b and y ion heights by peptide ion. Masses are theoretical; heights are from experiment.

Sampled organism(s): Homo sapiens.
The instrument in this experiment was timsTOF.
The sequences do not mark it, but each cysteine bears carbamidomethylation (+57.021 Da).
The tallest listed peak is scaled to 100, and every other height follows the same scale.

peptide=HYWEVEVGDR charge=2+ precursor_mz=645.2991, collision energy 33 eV
301.130,85 [b2] | 446.236,72 [y4] | 487.209,70 [b3] | 575.278,47 [y5] | 616.251,45 [b4] | 674.347,23 [y6]
715.320,100 [b5] | 803.389,41 [y7] | 844.362,17 [b6] | 943.431,40 [b7] | 989.469,20 [y8] | 1152.532,25 [y9]

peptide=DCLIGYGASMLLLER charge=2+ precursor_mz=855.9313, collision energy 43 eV
276.065,34 [b2] | 389.149,100 [b3] | 417.246,60 [y3] | 502.233,48 [b4] | 530.330,33 [y4] | 559.254,45 [b5]
643.414,56 [y5] | 722.318,16 [b6] | 779.339,81 [b7] | 861.486,56 [y7] | 932.523,30 [y8] | 989.545,44 [y9]
1152.608,27 [y10] | 1209.630,33 [y11] | 1322.714,45 [y12]

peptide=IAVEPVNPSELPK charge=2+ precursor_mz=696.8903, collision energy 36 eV
185.128,13 [b2] | 244.166,8 [y2] | 284.197,35 [b3] | 357.250,17 [y3] | 413.239,11 [b4] | 486.292,4 [y4]
510.292,10 [b5] | 573.324,7 [y5] | 609.361,8 [b6] | 670.377,45 [y6] | 723.404,8 [b7] | 784.420,22 [y7]
883.488,12 [y8] | 980.541,100 [y9] | 1036.531,10 [b10] | 1109.584,16 [y10] | 1149.615,13 [b11] | 1208.652,27 [y11]
1246.668,16 [b12] | 1279.689,14 [y12]

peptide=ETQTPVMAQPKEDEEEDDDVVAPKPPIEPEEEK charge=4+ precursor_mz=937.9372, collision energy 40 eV
359.156,35 [b3] | 460.204,100 [b4] | 534.266,69 [y9 2+] | 631.293,18 [y5] | 646.840,34 [y11 2+] | 682.359,45 [y12 2+]
731.893,43 [y13 2+] | 792.864,7 [b14 2+] | 838.941,7 [y15 2+] | 857.385,13 [b15 2+] | 896.454,25 [y16 2+] | 953.968,24 [y17 2+]
986.461,59 [b9] | 1067.526,34 [y9] | 1269.566,40 [y22 2+] | 1292.673,74 [y11]

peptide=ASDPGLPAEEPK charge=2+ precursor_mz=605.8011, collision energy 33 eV
244.166,21 [y2] | 274.103,13 [b3] | 371.156,14 [b4] | 428.178,16 [b5] | 502.251,17 [y4] | 541.262,26 [b6]
573.288,18 [y5] | 670.341,100 [y6] | 709.352,4 [b8] | 783.425,19 [y7] | 840.446,14 [y8] | 937.499,24 [y9]
1052.526,15 [y10] | 1064.490,11 [b11]

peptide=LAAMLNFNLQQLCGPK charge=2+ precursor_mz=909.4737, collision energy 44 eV
301.187,75 [y3] | 461.218,36 [y4] | 702.360,80 [y6] | 761.401,100 [b7] | 830.419,47 [y7] | 875.444,80 [b8]
943.503,19 [y8] | 1204.614,38 [y10] | 1318.657,27 [y11]

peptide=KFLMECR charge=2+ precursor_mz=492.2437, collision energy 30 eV
276.171,44 [b2] | 335.150,18 [y2] | 389.255,27 [b3] | 464.192,42 [y3] | 595.233,65 [y4] | 708.317,100 [y5]
855.385,64 [y6]

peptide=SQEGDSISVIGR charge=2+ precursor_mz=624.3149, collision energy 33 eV
216.098,54 [b2] | 345.140,76 [b3] | 345.224,88 [y3] | 444.293,100 [y4] | 531.325,90 [y5] | 604.221,41 [b6]
644.409,19 [y6] | 731.441,68 [y7] | 846.468,78 [y8] | 903.489,89 [y9] | 1032.532,79 [y10]

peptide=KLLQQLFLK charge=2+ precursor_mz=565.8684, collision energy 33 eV
355.270,62 [b3] | 407.265,60 [y3] | 520.349,60 [y4] | 611.388,69 [b5] | 648.408,77 [y5] | 724.472,47 [b6]
776.466,89 [y6] | 871.540,86 [b7] | 889.551,100 [y7] | 984.624,28 [b8] | 1002.635,56 [y8]